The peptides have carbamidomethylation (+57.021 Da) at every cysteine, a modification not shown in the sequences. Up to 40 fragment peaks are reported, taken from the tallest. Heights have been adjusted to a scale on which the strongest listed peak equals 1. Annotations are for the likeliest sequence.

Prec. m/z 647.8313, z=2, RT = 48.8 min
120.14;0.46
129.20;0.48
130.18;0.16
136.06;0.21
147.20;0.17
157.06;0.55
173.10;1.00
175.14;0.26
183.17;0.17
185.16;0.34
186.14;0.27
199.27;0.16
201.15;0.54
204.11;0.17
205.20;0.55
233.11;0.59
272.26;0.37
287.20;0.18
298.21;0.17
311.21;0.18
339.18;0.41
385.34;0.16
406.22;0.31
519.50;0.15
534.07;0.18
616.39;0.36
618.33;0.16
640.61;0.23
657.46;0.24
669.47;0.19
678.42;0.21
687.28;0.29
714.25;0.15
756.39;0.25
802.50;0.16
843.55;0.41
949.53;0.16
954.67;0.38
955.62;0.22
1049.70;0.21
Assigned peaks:
147.20,y(1) +K
406.22,y(3) +QM
519.50,y(4) +L
616.39,y(5) +P
687.28,y(6) +A
802.50,y(7) +D
949.53,y(8) +F
233.11,b(2) +TM
129.20,y(1)-H2O
205.20,a(2)
120.14,imm. F
Sequence: TMLFDAPLQMK
Chance of being right: 0.99
Next best: n/a
Modified residues: none; Molecular formula: C58H95N13O16S2; Explained intensity: 31%; Backbone bonds with an ion: 8 of 10; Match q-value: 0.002; Organism: Escherichia coli; Precursor neutral mass: 1293.648 Da; Residues the ladder does not order: T1-M2, Q9-M10

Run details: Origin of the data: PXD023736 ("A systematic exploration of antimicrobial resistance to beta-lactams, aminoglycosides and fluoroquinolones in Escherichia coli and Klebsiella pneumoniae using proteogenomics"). Source species: Escherichia coli. Sample details: material: cell pellet; medium: Mueller-Hinton II broth; time: overnight culture. Protease: trypsin. Peptides were fragmented with HCD and the spectra were recorded on Orbitrap Fusion Lumos. The fragment scans are low resolution (about ±0.5 m/z).